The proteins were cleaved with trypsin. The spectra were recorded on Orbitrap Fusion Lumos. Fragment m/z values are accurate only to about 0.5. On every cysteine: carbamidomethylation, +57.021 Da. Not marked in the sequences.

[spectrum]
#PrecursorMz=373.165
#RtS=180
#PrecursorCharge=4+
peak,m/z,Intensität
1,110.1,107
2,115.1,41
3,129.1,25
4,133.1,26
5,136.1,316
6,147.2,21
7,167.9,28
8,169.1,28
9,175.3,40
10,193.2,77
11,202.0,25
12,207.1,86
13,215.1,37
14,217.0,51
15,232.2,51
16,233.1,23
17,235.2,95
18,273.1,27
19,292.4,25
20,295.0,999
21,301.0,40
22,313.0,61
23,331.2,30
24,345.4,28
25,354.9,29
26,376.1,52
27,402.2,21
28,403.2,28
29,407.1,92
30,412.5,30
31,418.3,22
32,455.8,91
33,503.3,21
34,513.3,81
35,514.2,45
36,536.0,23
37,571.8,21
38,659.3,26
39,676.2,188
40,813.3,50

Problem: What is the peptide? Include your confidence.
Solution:
#1 QGYACPHYHNSR, firm, 99%

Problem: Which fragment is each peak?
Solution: {"376.1": "y3", "513.3": "y4", "676.2": "y5", "813.3": "y6", "407.1": "y6++", "455.8": "y7++", "331.2": "b3-H2O", "402.2": "b4-H2O", "403.2": "b4-NH3", "110.1": "imm(H)", "136.1": "imm(Y)"}